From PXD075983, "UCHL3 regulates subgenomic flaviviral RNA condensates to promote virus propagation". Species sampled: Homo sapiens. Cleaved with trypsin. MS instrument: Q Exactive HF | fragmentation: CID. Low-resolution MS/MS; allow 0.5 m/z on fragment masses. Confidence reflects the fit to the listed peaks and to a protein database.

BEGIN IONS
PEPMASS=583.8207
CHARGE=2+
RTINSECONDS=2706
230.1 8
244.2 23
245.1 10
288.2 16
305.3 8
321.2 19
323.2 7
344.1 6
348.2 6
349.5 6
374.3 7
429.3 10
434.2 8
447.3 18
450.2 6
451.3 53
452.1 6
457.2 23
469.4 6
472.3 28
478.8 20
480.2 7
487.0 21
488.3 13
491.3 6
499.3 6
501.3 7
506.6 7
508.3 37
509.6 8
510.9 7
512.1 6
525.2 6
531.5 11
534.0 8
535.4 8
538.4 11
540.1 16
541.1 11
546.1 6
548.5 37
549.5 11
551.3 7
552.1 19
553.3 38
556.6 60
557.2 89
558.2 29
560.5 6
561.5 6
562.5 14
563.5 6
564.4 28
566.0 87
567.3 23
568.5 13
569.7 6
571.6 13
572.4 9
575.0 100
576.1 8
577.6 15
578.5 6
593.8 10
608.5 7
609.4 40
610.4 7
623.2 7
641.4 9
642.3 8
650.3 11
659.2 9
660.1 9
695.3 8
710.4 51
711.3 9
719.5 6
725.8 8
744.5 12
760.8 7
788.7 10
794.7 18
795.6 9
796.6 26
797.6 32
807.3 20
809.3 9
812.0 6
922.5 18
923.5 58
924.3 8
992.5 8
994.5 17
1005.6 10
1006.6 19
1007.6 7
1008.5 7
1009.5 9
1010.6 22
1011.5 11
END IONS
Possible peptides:
#1 DNNLTTGK[+304.2071] (0.50)
#2 DNNITTGK[+304.2071] (0.50)
These differ only by I and L, which have the same mass.
Annotation, taking the likeliest candidate:
| m/z | ion |
|---|---|
| 230.1 | b2 |
| 344.1 | b3 |
| 434.2 | y1-NH3 |
| 451.3 | y1 |
| 452.1 | y1 isotope |
| 457.2 | b4 |
| 469.4 | y6++ |
| 491.3 | y2-NH3 |
| 508.3 | y2 |
| 575.0 | prec-H2O++ |
| 609.4 | y3 |
| 610.4 | y3 isotope |
| 641.4 | b6-H2O |
| 710.4 | y4 |
| 711.3 | y4 isotope |